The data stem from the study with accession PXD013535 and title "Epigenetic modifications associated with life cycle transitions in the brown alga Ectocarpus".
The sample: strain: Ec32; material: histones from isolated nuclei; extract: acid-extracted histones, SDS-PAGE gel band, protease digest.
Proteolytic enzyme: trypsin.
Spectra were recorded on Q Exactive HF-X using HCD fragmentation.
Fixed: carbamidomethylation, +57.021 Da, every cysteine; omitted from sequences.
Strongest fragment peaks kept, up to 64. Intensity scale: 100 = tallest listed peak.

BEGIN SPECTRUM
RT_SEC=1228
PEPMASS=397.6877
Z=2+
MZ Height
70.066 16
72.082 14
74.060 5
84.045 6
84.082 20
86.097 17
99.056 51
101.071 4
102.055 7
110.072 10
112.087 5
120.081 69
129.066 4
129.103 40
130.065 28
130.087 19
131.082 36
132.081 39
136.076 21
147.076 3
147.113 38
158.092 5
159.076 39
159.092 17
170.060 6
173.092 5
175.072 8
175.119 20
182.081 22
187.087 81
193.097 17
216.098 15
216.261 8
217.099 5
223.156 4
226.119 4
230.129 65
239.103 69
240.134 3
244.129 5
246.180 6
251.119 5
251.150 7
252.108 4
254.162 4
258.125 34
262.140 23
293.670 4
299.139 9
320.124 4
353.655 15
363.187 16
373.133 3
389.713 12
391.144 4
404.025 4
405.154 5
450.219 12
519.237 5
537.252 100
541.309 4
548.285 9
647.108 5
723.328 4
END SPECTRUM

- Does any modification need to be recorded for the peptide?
  None to report.

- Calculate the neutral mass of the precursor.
  793.361 Da, i.e. (m/z − 1.00728) × 2.

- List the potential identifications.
  AWSSTDK
Estimated probability: 99%

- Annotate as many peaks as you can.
  Imm-T 74.060, Imm-K-17 84.082, y1-18 129.103, y1-17 130.087, y1 147.113, Imm-W 159.092, y4-17(2+) 217.099, a2 230.129, y2-18 244.129, b2 258.125, y2 262.140, y6-17(2+) 353.655, y3 363.187, int SSTD 391.144, y4 450.219, y5-18 519.237, y5 537.252, y6 723.328

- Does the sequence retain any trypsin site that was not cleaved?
  Zero missed sites.

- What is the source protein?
  MRPL25 domain-containing protein (Esi_0058_0050, D7G4S4), residues 155 to 161.